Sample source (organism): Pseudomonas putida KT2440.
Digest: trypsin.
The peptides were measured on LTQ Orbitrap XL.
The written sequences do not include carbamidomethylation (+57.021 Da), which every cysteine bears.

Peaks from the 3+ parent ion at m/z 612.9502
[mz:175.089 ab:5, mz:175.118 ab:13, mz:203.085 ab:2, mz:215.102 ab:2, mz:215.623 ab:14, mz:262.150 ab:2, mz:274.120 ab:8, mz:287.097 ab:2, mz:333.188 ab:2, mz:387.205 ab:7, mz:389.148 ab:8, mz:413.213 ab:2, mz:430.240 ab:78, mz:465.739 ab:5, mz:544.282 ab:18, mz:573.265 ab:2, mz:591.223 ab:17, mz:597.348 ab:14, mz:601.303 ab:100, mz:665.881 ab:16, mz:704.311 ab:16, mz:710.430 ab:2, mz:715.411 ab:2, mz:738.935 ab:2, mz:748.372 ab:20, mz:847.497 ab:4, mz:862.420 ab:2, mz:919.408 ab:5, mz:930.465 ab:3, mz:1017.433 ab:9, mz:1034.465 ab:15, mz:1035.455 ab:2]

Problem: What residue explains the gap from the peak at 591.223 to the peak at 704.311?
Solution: A gap of 113.088 fits leucine or isoleucine (L/I), residue mass 113.084.

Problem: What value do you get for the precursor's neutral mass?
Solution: Take the m/z, subtract 1.00728, multiply what remains by 3, and you get 1835.829 Da.

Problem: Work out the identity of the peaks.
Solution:
| m/z | ion |
|---|---|
| 175.118 | y1 +R |
| 262.150 | y2 +S |
| 333.188 | y3 +A |
| 430.240 | y4 +P |
| 215.623 | y4 2+ |
| 544.282 | y5 +N |
| 601.303 | y6 +G |
| 748.372 | y7 +F |
| 862.420 | y8 +N |
| 1034.465 | y10 +DG |
| 203.085 | b2 +MA |
| 591.223 | b5 +DCL |
| 704.311 | b6 +L |
| 413.213 | y4-NH3 |
| 1017.433 | y10-NH3 |
| 175.089 | a2 |
| 215.102 | int(VD) |
| 274.120 | int(CL) |
| 287.097 | int(DGN) |
| 387.205 | int(CLL) |
| 389.148 | int(DCL) |

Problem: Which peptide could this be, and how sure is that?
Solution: MADCLLVDGNFGNPASR 99%